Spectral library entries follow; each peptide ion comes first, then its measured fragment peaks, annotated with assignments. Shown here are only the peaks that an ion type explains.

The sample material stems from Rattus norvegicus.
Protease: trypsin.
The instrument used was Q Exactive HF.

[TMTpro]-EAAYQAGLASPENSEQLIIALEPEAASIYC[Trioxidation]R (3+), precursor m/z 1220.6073
175.119 794 y1
326.113 341 y2
489.177 733 y3
576.332 172 b3
602.260 191 y4
685.279 274 int(PENSEQ)
689.292 416 y5
739.395 339 b4
760.331 266 y6
831.367 183 y7
867.453 428 b5
938.488 375 b6
995.515 454 b7
1057.461 807 y9
1108.598 687 b8
1179.634 999 b9
1248.663 164 b10-H2O
1266.666 953 b10
2064.022 255 b17
Posterior probability: 0.90

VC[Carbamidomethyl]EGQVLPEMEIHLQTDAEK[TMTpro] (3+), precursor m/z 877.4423
110.071 97 immonium H
186.087 114 int(GQ)
227.103 82 int(PE)
251.150 82 int(IH)
260.106 282 b2
285.156 99 int(GQV)
290.081 145 int(C[Carbamidomethyl]E)
297.119 92 int(EGQ-H2O)
315.130 119 int(EGQ)
347.102 105 int(C[Carbamidomethyl]EG)
389.149 91 b3
451.320 216 y1
475.161 169 int(C[Carbamidomethyl]EGQ)
487.186 231 int(PEME)
574.229 165 b5
580.362 87 y2
600.270 174 int(PEMEI)
651.400 234 y3
673.298 84 b6
737.329 229 int(PEMEIH)
766.427 154 y4
867.475 327 y5
995.534 426 y6
1108.618 404 y7
1245.677 600 y8
1358.763 159 y9
1618.844 127 y11
1826.922 137 y13-H2O
1844.938 999 y13
1958.027 355 y14
2057.091 92 y15
Posterior probability: 0.99